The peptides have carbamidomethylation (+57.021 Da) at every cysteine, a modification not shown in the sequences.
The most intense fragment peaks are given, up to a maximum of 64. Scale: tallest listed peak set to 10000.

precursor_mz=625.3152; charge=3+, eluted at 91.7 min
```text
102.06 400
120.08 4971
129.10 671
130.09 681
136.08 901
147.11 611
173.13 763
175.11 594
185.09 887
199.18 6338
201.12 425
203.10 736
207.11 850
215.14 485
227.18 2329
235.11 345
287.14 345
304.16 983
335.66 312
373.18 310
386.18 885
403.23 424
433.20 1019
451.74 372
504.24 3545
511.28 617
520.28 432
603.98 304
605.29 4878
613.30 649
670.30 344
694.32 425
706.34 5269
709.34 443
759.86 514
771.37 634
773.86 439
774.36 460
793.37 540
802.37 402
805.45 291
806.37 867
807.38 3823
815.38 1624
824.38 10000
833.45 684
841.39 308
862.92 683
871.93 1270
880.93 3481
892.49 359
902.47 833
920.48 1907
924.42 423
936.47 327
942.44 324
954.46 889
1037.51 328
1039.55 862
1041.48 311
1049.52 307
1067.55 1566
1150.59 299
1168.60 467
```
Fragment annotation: 304.16: y(2) +RE, 433.20: y(3) +E, 504.24: y(4) +A, 605.29: y(5) +T, 706.34: y(6) +T, 807.38: y(7) +T, 954.46: y(8) +F, 1041.48: y(9) +S, 709.34: y(12) 2+ +RGY, 773.86: y(13) 2+ +E, 824.38: y(14) 2+ +T, 880.93: y(15) 2+ +L, 227.18: b(2) +IL, 833.45: b(7), 920.48: b(8) +S, 1067.55: b(9) +F, 1168.60: b(10) +T, 287.14: y(2)-NH3, 815.38: y(14)-H2O 2+, 871.93: y(15)-H2O 2+, 902.47: b(8)-H2O, 451.74: b(8)-H2O 2+, 1150.59: b(10)-H2O, 199.18: a(2), 805.45: a(7), 892.49: a(8), 1039.55: a(9), 175.11: int. TT-CO, 185.09: int. TT-H2O, 203.10: int. TT, 207.11: int. SF-CO, 215.14: int. LT, 235.11: int. SF, 102.06: imm. E, 120.08: imm. F, 136.08: imm. Y, 774.36: y(13) 2+ isotope
Candidate: ILTERGYSFTTTAERE - 99%
Modifications: none | Chemical formula: C81H128N22O29 | Bond coverage: 12 of 15 | Precursor neutral mass: 1872.924 Da

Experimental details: Origin (species): Homo sapiens. The sample: method: Q Exactive, LC-MS/MS. The data were collected using HCD fragmentation.